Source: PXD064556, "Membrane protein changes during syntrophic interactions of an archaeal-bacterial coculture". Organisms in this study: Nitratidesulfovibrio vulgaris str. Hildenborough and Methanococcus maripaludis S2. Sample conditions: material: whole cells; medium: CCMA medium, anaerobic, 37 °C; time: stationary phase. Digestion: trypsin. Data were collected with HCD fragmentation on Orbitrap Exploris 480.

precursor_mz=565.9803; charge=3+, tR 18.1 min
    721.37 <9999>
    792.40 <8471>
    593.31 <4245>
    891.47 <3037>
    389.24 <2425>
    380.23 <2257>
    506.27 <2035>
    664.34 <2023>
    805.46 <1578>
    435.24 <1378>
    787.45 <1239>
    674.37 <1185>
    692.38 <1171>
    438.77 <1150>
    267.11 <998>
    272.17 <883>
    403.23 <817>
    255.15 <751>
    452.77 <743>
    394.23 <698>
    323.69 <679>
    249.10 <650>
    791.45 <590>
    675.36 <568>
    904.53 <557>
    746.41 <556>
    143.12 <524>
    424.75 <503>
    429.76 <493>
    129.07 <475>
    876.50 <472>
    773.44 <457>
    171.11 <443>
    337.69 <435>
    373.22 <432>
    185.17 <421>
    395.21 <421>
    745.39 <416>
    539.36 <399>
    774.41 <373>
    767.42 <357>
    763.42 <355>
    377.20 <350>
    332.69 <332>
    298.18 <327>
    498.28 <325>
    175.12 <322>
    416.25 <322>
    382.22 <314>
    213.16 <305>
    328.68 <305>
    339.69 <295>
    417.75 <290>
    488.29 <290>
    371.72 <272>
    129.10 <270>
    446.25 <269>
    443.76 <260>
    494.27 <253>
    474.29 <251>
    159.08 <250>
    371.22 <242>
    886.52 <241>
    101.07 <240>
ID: EHKPSLIVAGASAYPR
ID confidence: 0.99
Other possibilities: none in contention
Modifications: none; Monoisotopic mass: 1694.9104 Da; Share of listed intensity explained: 75%; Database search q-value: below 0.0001; Protein: Serine hydroxymethyltransferase (glyA, Q72CT0); Organism: Nitratidesulfovibrio vulgaris; Observed mass: 1694.919 Da; Stretches of unproven order: E1-H2, P4-L6
Fragment matches: 721.37 = y7, 792.40 = y8, 593.31 = y5, 891.47 = y9, 506.27 = y4, 664.34 = y6, 805.46 = b7, 435.24 = y3, 787.45 = b7-H2O, 674.37 = b6-H2O, 692.38 = b6, 267.11 = b2, 272.17 = y2, 403.23 = b7++, 255.15 = y2-NH3, 452.77 = b8++, 394.23 = b7-H2O++, 249.10 = b2-H2O, 904.53 = b8, 143.12 = internal VA-CO, 129.07 = internal AG, 171.11 = internal VA, 337.69 = b6-H2O++, 185.17 = internal IV-CO, 395.21 = b3, 377.20 = b3-H2O, 298.18 = internal PSL, 175.12 = y1, 213.16 = internal IV, 488.29 = b9++, 443.76 = b8-H2O++, 494.27 = y10-NH3++, 159.08 = internal AS, 886.52 = b8-H2O, 101.07 = internal AG-CO